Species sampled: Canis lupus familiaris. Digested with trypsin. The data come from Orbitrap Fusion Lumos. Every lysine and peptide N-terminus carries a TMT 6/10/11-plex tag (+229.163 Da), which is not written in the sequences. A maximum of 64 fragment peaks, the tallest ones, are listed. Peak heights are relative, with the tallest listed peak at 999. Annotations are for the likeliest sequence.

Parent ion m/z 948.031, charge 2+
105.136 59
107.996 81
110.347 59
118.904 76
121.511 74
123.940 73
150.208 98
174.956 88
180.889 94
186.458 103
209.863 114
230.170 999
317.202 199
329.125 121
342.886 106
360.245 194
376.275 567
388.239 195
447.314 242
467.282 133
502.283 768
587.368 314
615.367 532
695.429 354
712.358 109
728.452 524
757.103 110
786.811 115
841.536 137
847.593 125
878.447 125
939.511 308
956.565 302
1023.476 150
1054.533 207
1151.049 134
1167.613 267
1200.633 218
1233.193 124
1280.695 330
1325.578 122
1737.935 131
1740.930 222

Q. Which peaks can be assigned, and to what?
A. y1 (376.275), y2 (447.314), y4 (695.429), y7 (1054.533), y8 (1167.613), y9 (1280.695), b1 (317.202), b2 (388.239), b3 (502.283), b4 (615.367), b5 (728.452), b6 (841.536), b7 (956.565), b9 (1200.633), a2 (360.245), a4 (587.368), cleaved tag (230.170)

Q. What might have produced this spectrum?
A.
1. SANILLDEDFTAK: 99%

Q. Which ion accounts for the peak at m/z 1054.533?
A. That's y7 at m/z 1054.533, in other words the last 7 residues (DEDFTAK), charge 1+.

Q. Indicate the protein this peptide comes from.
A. Interleukin-1 receptor-associated kinase 4 (A0A8C0TG75), residues 320 to 332 (other genes whose proteins hold it: 2).